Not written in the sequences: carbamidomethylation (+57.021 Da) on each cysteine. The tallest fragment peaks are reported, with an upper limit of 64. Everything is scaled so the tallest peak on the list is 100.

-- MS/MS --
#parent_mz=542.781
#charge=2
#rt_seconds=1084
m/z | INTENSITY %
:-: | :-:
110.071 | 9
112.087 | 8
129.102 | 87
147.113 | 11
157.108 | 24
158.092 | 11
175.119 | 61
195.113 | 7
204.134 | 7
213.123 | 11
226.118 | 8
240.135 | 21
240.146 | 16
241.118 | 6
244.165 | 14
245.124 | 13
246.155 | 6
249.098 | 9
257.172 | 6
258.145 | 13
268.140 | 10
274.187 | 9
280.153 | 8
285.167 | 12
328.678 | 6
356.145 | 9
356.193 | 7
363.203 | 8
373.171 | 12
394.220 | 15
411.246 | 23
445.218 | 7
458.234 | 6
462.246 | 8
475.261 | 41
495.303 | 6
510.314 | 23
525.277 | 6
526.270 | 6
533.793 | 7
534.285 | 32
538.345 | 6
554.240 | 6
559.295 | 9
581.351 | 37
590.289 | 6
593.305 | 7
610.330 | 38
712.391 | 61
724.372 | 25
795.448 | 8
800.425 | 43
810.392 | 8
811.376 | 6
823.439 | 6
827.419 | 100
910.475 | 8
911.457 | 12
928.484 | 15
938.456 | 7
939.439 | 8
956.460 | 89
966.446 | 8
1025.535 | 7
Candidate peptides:
  KEDMAVHVR	99%
PTMs: none | Elemental formula: C45H77N15O14S | Matched intensity: 50% | From protein: E3 ubiquitin-protein ligase HUWE1 (HUWE1, Q7Z6Z7)
Identified fragments: 175.119 -> y1; 274.187 -> y2; 411.246 -> y3; 510.314 -> y4; 581.351 -> y5; 712.391 -> y6; 827.419 -> y7; 956.460 -> y8; 258.145 -> b2; 373.171 -> b3; 811.376 -> b7; 157.108 -> y1-H2O; 158.092 -> y1-NH3; 394.220 -> y3-NH3; 810.392 -> y7-NH3; 938.456 -> y8-H2O; 939.439 -> y8-NH3; 240.135 -> b2-H2O; 241.118 -> b2-NH3; 356.145 -> b3-NH3; 110.071 -> imm. H; 112.087 -> imm. R-NH3

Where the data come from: Sample from Homo sapiens. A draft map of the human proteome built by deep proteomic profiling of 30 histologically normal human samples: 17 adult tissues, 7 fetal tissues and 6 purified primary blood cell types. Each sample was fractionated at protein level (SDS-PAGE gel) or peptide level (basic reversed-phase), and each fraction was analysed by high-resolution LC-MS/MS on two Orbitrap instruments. Sample details: clinical group: histologically normal; time: adult; material: testis; extract: basic reversed-phase peptide fractionation; method: basic reversed-phase fractionation, LTQ Orbitrap Elite; fraction: 16. The digest was prepared with trypsin. The experiment used HCD for fragmentation.